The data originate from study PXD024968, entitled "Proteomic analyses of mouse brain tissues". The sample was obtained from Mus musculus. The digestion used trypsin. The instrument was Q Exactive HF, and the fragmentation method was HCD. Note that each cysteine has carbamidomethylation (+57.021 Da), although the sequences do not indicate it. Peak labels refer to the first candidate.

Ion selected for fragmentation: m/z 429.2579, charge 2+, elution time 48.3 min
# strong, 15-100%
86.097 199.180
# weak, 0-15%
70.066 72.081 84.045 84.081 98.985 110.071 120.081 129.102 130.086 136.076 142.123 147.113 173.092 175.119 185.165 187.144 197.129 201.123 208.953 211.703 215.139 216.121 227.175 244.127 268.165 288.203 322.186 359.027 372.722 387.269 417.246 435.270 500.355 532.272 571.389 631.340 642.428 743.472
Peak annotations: 175.12: y1 | 417.25: y3 | 532.27: y4 | 631.34: y5 | 227.18: b2 | 199.18: a2 | 72.08: imm. V | 84.05: imm. E-H2O | 86.10: imm. L/I
Call: ILVDLER (confidence 80%)
Precursor neutral mass: 856.501 Da